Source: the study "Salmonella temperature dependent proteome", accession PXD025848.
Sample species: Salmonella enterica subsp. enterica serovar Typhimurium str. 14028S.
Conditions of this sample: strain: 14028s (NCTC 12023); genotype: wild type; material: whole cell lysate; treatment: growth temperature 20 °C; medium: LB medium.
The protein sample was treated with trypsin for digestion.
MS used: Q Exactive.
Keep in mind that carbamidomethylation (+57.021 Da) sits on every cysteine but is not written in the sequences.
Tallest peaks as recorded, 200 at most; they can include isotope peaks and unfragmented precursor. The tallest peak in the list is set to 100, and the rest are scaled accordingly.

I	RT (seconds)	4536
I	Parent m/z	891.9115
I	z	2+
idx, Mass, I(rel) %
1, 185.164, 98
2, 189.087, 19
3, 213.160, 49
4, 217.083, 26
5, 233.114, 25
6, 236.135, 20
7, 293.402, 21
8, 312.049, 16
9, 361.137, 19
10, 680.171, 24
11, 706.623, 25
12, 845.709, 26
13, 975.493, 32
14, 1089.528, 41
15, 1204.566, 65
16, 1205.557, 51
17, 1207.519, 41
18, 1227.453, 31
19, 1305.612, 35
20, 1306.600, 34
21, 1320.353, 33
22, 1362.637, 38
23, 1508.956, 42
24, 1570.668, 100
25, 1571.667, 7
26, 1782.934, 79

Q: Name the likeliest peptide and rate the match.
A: IVSEFGRDANDTGSTDV
Probability correct: 99%
Next best: none

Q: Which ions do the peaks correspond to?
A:
mz,ion
233.114,y2
1207.519,y12
1570.668,y15
213.160,b2
975.493,b9
1089.528,b10
1204.566,b11
1305.612,b12
1362.637,b13
185.164,a2
189.087,internal ST
217.083,internal SE
361.137,internal DTGS
1571.667,y15+i

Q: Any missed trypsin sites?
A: 1 (after R7).

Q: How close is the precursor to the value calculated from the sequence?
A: Calculated m/z 891.9107 implies an error of +0.9 ppm.

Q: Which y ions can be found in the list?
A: y2, y12 and y15.

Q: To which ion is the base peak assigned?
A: The ion y15 accounts for m/z 1570.668: the last 15 residues (SEFGRDANDTGSTDV), charge 1+.